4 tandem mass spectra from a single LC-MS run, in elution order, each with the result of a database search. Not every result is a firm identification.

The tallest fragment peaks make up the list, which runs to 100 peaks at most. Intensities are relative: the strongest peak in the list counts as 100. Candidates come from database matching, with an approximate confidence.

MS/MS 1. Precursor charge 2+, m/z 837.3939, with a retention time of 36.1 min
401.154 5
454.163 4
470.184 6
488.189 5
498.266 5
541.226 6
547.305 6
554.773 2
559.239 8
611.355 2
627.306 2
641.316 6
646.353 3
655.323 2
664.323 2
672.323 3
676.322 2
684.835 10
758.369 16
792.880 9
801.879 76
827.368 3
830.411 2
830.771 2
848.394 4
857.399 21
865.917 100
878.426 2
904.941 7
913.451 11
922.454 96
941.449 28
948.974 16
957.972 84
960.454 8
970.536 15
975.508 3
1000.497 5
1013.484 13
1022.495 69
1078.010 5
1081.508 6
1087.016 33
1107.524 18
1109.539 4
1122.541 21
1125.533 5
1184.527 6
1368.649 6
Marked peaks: none
Match: unassigned

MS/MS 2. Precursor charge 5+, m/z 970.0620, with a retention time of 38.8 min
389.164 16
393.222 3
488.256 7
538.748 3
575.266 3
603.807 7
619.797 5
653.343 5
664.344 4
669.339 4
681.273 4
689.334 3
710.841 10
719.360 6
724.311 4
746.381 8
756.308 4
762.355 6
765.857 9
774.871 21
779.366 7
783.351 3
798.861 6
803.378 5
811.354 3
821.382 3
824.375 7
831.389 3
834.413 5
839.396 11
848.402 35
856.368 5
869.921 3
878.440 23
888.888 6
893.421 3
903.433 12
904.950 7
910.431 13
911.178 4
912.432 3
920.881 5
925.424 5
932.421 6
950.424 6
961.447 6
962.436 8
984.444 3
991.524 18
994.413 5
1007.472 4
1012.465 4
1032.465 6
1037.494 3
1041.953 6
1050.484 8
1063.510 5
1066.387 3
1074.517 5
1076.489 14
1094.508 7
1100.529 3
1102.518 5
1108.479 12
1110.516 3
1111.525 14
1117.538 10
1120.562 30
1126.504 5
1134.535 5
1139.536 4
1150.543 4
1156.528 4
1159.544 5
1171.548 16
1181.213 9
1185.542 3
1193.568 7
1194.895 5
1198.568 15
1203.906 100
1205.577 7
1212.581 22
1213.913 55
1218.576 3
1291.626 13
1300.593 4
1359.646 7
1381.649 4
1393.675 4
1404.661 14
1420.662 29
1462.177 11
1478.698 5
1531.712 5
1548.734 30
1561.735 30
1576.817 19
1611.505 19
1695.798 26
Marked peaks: none
Match: no confident match

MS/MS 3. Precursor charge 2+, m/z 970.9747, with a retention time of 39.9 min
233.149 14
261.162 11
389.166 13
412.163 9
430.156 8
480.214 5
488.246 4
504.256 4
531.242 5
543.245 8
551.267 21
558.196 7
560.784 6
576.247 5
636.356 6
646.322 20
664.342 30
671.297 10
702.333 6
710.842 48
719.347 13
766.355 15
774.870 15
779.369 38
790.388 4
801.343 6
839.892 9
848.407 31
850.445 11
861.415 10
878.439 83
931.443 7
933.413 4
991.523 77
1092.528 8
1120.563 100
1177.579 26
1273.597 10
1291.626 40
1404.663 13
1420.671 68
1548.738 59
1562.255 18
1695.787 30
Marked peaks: none
Match: unidentified

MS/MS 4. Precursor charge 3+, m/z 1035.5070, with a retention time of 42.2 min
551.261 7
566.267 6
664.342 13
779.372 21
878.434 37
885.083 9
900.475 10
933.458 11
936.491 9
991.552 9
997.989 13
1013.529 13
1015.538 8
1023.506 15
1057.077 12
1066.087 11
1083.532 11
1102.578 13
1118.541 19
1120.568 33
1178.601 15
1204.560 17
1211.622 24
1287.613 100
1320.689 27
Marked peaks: none
Match: unknown

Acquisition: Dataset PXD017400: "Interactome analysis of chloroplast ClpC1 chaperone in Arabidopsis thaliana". The sample was obtained from Arabidopsis thaliana. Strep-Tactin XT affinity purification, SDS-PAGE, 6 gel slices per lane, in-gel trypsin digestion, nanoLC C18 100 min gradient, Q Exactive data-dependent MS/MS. Sample conditions: material: rosette leaf, StrepTactin affinity eluate. The proteins had been digested by trypsin. Spectrometer: Q Exactive.